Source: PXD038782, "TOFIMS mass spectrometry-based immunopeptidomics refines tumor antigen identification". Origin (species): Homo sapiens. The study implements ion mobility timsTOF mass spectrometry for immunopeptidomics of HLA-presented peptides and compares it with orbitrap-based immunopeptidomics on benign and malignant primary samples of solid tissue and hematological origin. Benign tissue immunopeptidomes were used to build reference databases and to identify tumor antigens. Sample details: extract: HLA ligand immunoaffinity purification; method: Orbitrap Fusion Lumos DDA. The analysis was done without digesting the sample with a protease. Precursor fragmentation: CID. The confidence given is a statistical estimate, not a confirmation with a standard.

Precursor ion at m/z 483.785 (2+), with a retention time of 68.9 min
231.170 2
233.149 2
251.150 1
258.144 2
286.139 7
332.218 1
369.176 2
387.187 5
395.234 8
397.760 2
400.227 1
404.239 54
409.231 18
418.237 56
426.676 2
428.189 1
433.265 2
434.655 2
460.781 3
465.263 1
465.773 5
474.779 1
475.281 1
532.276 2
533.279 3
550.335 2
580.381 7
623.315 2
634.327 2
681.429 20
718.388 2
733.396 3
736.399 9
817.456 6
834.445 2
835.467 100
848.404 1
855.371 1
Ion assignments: 231.170 [y2] | 251.150 [int(HL)] | 258.144 [a3] | 286.139 [b3] | 369.176 [b4-H2O] | 387.187 [b4] | 397.760 [y7^2] | 409.231 [b8-H2O^2] | 418.237 [b8^2] | 474.779 [parent-H2O^2] | 475.281 [parent-H2O^2 M+1] | 580.381 [y5] | 623.315 [b6] | 681.429 [y6] | 718.388 [b7-H2O] | 736.399 [b7] | 817.456 [b8-H2O] | 835.467 [b8]
Candidates, best first: {"DGLTVHLVI": "99%"}
Formula: C44H75N11O13; Calculated monoisotopic mass: 965.5546 Da; Explained intensity: 71%; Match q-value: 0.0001